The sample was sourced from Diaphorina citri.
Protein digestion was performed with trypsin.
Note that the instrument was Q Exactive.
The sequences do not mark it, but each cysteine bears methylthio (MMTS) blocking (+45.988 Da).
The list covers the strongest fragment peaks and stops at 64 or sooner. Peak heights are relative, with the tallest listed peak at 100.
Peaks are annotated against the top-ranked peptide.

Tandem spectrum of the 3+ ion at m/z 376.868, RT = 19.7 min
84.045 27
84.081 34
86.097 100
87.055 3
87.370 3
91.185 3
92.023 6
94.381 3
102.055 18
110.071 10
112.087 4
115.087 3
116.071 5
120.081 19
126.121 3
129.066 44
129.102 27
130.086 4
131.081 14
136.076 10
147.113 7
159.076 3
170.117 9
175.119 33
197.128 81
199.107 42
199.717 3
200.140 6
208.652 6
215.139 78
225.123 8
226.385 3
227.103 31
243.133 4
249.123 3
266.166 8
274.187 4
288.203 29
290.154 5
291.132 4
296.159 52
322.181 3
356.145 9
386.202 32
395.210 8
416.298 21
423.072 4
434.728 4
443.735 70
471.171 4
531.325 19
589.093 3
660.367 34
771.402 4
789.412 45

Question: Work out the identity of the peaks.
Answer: 84.05 imm(E-H2O) | 84.08 imm(K-NH3) | 86.10 imm(L/I) | 102.06 a_1 | 112.09 imm(R-NH3) | 175.12 y_1 | 199.11 PE-CO internal | 200.14 y_3-NH3++ | 208.65 y_3++ | 215.14 a_2 | 225.12 b_2-H2O | 227.10 PE internal | 243.13 b_2 | 266.17 y_4++ | 288.20 y_2 | 296.16 y_7+++ | 356.15 PEE internal | 386.20 y_6-H2O++ | 395.21 y_6++ | 416.30 y_3 | 434.73 y_7-H2O++ | 443.74 y_7++ | 471.17 PEED internal | 531.33 y_4 | 660.37 y_5 | 771.40 y_6-H2O | 789.41 y_6

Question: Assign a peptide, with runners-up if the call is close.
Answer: EIPEEDKLR [firm]